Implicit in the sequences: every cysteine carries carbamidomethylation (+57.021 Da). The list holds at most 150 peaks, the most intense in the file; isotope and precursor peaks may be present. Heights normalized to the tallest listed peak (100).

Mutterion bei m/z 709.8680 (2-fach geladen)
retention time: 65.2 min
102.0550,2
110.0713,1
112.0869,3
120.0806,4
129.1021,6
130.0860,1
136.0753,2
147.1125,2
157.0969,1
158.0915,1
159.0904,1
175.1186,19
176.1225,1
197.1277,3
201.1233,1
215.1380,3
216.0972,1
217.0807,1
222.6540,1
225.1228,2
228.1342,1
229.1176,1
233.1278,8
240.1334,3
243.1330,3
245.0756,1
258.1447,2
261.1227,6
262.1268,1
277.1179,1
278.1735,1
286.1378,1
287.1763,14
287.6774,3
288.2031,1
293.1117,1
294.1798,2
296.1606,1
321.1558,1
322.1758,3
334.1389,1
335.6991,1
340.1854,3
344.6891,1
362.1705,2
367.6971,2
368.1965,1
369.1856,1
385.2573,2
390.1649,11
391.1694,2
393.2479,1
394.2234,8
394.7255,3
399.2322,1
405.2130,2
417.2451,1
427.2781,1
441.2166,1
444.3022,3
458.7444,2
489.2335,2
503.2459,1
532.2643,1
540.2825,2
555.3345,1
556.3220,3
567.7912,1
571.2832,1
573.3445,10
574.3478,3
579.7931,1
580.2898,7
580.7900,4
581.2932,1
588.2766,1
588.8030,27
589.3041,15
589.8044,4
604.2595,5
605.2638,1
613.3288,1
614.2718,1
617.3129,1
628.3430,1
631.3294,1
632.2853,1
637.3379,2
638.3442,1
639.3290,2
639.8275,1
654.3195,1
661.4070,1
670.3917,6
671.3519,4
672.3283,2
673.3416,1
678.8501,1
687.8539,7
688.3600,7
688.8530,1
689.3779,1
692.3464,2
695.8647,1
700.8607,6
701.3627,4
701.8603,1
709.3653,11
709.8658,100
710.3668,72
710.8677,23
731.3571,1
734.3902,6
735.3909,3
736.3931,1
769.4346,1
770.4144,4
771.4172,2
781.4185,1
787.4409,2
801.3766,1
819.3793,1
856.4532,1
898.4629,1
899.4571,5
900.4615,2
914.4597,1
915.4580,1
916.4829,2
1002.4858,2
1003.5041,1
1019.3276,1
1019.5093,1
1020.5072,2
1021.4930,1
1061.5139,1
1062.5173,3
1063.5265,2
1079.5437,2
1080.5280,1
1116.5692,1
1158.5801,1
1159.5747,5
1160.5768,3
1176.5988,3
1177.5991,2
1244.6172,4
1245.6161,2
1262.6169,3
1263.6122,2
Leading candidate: [+27.9949]-LTPYEVDELRR
Certainty: strong, 90%
Mods: formylation on the N-terminus
Monoisotopic mass: 1417.7201 Da
Precursor error: +0.9 ppm
Explained intensity: 75%
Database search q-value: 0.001
Precursor neutral mass: 1417.721 Da
Ion assignments: 102.06 [imm. E] | 112.09 [imm. R-NH3] | 136.08 [imm. Y] | 158.09 [y1-NH3] | 175.12 [y1] | 176.12 [y1 13C] | 201.12 [int EV-CO] | 215.14 [a2] | 217.08 [int DE-CO] | 225.12 [b2-H2O] | 229.12 [int EV] | 233.13 [int PY-CO] | 243.13 [b2] | 245.08 [int DE] | 261.12 [int PY] | 262.13 [int PY 13C] | 293.11 [int YE] | 322.18 [b3-H2O] | 340.19 [b3] | 344.69 [y5(2+)] | 362.17 [int TPY] | 390.16 [int PYE] | 391.17 [int PYE 13C] | 394.22 [y6(2+)] | 394.73 [y6(2+) 13C] | 399.23 [int ELR] | 427.28 [y3-NH3] | 444.30 [y3] | 458.74 [y7(2+)] | 489.23 [int PYEV] | 503.25 [b4] | 540.28 [y8(2+)] | 555.33 [y4-H2O] | 556.32 [y4-NH3] | 573.34 [y4] | 574.35 [y4 13C] | 579.79 [y9-H2O(2+)] | 580.29 [y9-NH3(2+)] | 580.79 [y9-NH3(2+) 13C] | 581.29 [y9-NH3(2+) 13C2] | 588.80 [y9(2+)] | 589.30 [y9(2+) 13C] | 589.80 [y9(2+) 13C2] | 604.26 [int PYEVD] | 605.26 [int PYEVD 13C] | 632.29 [b5] | 639.33 [y10(2+)] | 639.83 [y10(2+) 13C] | 671.35 [y5-NH3] | 700.86 [precursor-H2O(2+)] | 701.36 [precursor-H2O(2+) 13C] | 701.86 [precursor-H2O(2+) 13C2] | 709.87 [precursor(2+)] | 710.37 [precursor(2+) 13C] | 710.87 [precursor(2+) 13C2] | 731.36 [b6] | 769.43 [y6-H2O] | 770.41 [y6-NH3] | 771.42 [y6-NH3 13C] | 787.44 [y6] | 898.46 [y7-H2O] | 899.46 [y7-NH3] | 900.46 [y7-NH3 13C] | 916.48 [y7] | 1062.52 [y8-NH3] | 1063.53 [y8-NH3 13C] | 1079.54 [y8] | 1158.58 [y9-H2O] | 1159.57 [y9-NH3] | 1160.58 [y9-NH3 13C] | 1176.60 [y9] | 1177.60 [y9 13C] | 1244.62 [b10] | 1245.62 [b10 13C]

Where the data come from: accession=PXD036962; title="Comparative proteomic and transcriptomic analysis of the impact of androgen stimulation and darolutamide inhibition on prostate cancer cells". The sample was prepared from Homo sapiens. Digestion was done with trypsin. The instrument was Q Exactive Plus, and the fragmentation method was HCD.